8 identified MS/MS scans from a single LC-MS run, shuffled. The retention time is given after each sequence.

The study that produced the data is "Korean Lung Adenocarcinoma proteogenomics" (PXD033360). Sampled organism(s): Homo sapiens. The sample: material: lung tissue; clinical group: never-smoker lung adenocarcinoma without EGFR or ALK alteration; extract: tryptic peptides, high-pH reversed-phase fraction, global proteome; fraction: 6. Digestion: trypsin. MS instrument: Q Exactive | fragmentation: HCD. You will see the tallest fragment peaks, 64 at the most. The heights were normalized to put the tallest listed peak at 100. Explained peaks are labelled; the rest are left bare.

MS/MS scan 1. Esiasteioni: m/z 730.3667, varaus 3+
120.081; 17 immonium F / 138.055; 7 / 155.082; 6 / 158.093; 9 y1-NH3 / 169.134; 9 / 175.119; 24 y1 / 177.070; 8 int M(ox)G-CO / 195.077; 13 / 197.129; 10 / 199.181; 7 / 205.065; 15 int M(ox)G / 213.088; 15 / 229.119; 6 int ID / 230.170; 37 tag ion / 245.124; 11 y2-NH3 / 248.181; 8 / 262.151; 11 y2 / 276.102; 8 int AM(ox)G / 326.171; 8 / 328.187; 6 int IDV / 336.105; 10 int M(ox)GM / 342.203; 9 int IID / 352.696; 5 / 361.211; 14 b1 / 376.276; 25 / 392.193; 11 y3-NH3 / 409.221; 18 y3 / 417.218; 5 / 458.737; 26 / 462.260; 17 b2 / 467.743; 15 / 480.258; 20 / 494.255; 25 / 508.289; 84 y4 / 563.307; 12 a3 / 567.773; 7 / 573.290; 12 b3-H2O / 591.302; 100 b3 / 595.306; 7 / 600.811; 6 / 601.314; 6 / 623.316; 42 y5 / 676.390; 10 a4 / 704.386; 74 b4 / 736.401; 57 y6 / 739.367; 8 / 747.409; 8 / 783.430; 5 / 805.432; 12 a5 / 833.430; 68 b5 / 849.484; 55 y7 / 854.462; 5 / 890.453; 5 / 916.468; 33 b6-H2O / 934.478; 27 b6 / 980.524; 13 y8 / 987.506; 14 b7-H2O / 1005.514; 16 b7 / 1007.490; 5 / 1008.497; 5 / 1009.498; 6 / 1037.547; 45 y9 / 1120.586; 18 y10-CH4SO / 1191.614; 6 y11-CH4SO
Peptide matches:
  (tmt)-MTELETAM(ox)GMIIDVFSR (confidence 0.99)
Eluted at 178.9 min

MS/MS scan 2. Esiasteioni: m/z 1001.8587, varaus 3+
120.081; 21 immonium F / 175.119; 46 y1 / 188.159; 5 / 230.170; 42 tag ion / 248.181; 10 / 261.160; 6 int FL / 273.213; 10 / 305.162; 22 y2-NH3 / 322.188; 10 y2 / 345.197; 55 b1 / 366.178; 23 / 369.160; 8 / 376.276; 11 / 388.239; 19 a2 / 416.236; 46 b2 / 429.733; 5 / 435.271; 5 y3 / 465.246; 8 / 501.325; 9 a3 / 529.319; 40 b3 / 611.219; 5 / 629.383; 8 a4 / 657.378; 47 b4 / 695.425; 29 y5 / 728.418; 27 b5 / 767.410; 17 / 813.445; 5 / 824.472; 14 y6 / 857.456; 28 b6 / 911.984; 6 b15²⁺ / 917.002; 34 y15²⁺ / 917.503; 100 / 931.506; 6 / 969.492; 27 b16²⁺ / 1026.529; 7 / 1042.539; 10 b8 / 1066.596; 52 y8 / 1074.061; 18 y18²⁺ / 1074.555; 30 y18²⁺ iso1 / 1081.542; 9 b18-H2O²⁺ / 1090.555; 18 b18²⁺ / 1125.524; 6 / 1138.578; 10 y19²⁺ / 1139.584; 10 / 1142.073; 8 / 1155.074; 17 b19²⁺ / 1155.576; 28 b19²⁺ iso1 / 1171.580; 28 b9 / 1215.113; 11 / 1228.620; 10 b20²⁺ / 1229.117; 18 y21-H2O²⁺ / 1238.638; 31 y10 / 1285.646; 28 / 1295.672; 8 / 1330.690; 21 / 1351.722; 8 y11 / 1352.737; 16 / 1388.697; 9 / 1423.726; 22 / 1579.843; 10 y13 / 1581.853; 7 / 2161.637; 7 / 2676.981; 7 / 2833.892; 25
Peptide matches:
  (tmt)-DALQAEGQEPREVLGDLEEFLIFR (confidence 0.99)
Eluted at 179.0 min

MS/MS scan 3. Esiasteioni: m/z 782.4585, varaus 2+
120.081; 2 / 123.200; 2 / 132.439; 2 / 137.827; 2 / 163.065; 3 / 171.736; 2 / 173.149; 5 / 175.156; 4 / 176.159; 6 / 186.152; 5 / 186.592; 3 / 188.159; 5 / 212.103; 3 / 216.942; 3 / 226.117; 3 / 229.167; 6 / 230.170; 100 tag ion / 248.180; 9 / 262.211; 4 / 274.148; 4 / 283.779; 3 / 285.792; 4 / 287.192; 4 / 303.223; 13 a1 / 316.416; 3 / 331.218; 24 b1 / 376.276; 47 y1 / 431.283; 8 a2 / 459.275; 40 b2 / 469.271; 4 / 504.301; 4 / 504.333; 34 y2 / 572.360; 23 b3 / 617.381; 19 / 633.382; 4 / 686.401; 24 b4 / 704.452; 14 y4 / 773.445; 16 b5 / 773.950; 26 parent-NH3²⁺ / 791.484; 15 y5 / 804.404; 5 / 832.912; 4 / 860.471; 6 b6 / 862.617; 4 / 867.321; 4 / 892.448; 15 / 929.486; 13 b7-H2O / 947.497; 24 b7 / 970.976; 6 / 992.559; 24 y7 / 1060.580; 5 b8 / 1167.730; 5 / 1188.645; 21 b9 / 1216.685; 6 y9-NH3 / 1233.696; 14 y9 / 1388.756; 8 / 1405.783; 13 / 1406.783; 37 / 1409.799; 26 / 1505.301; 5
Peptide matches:
  (tmt)-TQLNSSSLQK(tmt) (confidence 0.99)
Eluted at 102.2 min

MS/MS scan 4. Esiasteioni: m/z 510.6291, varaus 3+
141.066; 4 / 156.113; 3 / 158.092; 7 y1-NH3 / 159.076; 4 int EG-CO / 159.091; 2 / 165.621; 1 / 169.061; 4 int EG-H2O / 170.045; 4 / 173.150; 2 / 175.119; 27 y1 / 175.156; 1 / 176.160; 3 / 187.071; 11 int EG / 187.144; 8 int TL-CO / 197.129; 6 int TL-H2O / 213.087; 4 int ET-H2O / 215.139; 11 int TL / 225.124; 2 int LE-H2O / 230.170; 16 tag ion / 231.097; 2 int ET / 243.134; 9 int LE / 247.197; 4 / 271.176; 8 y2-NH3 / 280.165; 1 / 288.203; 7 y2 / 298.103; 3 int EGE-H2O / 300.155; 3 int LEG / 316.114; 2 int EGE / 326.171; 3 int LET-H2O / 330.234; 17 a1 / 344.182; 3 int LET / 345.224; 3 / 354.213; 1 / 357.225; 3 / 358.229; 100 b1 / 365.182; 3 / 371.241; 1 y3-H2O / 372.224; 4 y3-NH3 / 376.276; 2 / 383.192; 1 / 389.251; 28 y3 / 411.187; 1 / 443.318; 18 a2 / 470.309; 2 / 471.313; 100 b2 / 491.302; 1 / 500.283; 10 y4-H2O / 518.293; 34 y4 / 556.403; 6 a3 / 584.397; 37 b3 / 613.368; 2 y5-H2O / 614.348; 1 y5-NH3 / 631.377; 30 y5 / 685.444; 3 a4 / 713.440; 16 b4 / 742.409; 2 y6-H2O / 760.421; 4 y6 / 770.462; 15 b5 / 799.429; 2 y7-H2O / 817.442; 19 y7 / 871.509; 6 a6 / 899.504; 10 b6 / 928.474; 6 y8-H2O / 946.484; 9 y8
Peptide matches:
  (tmt)-QLLEGELETLR (confidence 0.99)
Eluted at 151.8 min

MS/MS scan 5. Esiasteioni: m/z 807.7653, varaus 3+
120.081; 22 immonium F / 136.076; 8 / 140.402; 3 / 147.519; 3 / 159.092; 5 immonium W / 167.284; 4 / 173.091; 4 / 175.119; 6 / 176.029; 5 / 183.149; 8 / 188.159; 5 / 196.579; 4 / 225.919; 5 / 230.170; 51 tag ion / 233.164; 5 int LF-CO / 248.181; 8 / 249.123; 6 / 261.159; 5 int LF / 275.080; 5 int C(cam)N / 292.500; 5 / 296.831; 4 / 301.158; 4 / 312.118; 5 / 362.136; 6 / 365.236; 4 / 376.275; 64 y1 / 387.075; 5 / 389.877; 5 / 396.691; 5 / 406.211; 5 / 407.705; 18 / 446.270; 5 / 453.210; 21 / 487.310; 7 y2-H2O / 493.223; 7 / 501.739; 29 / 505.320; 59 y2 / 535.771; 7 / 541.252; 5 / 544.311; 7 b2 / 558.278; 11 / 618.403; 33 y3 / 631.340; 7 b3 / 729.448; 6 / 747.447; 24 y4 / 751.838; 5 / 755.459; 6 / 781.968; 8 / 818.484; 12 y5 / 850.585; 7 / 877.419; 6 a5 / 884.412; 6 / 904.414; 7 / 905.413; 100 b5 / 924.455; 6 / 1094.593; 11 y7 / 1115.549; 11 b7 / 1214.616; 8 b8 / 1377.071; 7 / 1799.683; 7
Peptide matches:
  (tmt)-WQSC(cam)NPLVLFEAEIEK(tmt) (confidence 0.99)
Eluted at 178.8 min

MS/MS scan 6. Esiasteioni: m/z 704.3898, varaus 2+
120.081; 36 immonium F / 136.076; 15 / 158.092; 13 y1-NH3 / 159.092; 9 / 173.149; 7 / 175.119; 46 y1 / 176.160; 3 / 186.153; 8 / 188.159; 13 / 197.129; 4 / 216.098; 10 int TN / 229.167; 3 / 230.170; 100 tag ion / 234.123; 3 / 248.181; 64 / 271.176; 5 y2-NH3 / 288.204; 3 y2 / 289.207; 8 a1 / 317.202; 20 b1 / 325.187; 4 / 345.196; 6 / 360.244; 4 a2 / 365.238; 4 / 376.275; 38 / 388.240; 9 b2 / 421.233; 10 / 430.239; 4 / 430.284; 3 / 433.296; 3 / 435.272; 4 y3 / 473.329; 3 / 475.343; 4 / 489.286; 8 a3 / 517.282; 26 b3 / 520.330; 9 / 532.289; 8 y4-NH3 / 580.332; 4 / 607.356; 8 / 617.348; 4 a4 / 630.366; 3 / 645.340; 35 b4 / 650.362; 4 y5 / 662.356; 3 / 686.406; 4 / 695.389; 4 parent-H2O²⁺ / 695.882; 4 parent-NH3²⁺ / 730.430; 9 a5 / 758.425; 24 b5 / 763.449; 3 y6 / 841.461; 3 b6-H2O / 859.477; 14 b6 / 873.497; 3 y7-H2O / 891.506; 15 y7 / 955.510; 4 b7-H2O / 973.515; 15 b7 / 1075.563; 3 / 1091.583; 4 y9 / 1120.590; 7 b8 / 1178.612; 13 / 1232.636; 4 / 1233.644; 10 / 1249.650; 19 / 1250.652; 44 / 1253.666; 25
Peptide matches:
  (tmt)-SAEQLTNFLR (confidence 0.99)
Eluted at 145.9 min

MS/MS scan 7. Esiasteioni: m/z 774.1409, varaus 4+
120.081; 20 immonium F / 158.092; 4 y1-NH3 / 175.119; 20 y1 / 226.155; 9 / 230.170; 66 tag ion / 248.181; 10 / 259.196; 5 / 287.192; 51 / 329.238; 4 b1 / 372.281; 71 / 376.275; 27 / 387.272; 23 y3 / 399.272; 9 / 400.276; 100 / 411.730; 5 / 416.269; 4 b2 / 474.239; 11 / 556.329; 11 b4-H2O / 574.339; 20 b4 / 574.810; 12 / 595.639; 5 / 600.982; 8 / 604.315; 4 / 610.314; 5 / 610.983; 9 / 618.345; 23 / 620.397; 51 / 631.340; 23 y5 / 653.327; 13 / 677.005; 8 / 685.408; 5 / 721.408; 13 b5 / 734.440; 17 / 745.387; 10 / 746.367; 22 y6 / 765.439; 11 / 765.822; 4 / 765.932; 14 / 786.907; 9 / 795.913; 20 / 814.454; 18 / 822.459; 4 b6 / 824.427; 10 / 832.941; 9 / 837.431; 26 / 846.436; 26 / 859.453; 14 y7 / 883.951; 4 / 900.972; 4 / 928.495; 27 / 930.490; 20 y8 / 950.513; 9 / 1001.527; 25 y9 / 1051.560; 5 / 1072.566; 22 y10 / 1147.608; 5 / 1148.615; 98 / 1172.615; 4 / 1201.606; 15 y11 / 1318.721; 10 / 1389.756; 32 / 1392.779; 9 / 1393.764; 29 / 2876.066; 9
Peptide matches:
  (tmt)-VSASFTSTAM(ox)VPETTHEAAAIDEDVLR (confidence 0.90)
Eluted at 132.9 min

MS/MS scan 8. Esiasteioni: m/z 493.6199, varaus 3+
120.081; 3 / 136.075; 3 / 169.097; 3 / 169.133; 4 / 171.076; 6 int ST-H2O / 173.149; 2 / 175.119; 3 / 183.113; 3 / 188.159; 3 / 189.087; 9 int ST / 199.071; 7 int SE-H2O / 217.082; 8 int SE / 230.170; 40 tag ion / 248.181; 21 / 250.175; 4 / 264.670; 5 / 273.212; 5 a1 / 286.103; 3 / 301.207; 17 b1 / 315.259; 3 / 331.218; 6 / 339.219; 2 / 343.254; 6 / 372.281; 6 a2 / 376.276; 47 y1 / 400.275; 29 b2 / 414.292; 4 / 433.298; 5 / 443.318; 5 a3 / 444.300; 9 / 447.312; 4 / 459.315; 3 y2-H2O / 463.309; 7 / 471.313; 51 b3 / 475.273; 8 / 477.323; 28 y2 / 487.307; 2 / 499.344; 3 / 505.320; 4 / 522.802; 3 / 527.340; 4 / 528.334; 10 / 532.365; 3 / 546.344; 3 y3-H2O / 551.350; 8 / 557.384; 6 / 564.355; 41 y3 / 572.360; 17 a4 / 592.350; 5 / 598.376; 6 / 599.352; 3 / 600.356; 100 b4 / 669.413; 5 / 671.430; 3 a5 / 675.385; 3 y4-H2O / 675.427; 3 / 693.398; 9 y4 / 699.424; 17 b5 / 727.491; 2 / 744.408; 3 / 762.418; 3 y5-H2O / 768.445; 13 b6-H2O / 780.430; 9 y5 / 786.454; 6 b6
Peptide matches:
  (tmt)-AVAEVSESTK(tmt) (confidence 0.99)
Eluted at 96.5 min